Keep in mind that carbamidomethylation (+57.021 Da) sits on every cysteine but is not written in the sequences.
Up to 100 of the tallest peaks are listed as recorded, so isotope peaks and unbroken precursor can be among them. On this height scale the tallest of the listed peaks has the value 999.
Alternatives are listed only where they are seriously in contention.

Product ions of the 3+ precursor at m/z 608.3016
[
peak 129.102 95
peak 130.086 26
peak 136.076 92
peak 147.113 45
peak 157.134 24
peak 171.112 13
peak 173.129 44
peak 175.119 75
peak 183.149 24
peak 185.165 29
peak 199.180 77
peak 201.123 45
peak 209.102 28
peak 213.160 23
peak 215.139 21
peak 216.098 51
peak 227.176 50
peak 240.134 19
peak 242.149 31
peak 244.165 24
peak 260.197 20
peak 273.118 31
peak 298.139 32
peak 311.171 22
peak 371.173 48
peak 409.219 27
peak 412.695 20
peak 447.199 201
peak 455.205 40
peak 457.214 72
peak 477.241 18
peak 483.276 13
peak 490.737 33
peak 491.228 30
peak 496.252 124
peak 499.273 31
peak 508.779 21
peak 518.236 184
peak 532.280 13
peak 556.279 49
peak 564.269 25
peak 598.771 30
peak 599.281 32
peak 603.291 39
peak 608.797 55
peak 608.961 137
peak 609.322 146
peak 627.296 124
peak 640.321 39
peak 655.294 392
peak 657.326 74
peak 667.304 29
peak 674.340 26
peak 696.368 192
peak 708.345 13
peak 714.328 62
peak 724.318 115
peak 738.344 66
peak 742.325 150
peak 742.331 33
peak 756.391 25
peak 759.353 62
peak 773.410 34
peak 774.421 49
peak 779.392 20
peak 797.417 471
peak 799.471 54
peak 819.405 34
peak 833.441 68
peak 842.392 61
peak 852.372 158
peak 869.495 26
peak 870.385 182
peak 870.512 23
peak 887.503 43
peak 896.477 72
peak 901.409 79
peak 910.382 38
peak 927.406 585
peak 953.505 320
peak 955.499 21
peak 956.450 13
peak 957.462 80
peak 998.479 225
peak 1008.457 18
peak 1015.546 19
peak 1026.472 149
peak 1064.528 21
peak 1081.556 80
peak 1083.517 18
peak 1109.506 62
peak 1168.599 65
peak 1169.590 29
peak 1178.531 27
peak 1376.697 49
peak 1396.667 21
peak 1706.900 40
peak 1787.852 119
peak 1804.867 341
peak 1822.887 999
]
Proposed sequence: [+27.9949]-RFDAHSQGVTSLSFSR (0.90)
Calculated mass: 1821.8758 Da
Intensity explained: 65%
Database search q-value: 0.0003
Measured neutral mass: 1821.883 Da
Residues the ladder does not order: R1-D3, S11-L12, F14-S15
Ions assigned:
ion	m/z
precursor+	1822.887
b8+	927.406
y7+	797.417
b5+	655.294
y9+	953.505
a9+	998.479
b3+	447.199
y6+	696.368
b4+	518.236
b7+	870.385
b7-H2O+	852.372
b6+	742.325
b9+	1026.472
y4+	496.252
a5+	627.296
b6-H2O+	724.318
y10+	1081.556
y1+	175.119
y8+	896.477
y11+	1168.599
a6+	714.328
b10-H2O+	1109.506
a7+	842.392
internal SQ	216.098
y13+	1376.697
internal VT	201.123
internal VT-CO	173.129
b8-H2O++	455.205
b8-NH3+	910.382
internal SQG	273.118
b11-H2O++	598.771
internal AH	209.102
y3+	409.219
b10++	564.269
b13-H2O+	1396.667
y10-NH3+	1064.528
b9-H2O+	1008.457
y10-H2O++	532.280

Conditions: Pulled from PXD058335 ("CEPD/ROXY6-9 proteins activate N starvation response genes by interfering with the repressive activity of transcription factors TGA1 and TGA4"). Taxonomy: Arabidopsis thaliana. The sample: strain: Col-0; material: root; treatment: biotin 150 µM, 1 h; extract: streptavidin pull-down of biotinylated proteins. Protease: trypsin. Spectrometer: Q Exactive HF. These are deconvoluted peaks, so an ion of higher charge, the precursor included, can appear at its 1+ m/z.